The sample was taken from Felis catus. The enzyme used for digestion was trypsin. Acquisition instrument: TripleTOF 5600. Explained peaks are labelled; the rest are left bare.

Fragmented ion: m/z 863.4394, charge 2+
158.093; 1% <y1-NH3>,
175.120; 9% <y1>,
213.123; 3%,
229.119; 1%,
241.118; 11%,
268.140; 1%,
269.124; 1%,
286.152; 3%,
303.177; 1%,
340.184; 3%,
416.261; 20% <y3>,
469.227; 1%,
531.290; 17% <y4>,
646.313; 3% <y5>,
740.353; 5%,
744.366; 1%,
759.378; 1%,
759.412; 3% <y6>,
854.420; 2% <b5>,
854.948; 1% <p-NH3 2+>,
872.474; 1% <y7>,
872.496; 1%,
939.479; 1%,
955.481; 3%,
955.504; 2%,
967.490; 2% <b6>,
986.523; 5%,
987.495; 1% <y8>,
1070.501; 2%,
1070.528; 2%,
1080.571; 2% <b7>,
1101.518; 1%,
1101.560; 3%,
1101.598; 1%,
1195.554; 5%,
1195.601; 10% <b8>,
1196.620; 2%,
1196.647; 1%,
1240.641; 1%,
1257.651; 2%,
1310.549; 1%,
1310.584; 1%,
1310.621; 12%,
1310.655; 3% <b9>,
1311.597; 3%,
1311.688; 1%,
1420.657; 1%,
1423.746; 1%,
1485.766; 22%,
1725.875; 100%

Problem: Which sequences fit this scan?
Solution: (itraq8)-EAAYDLLDDQLR
Confidence: very likely, 85%
Could also be: (itraq8)-EAAYDLLDDLQR (long shot, 5%)
These differ by one swap of neighbours.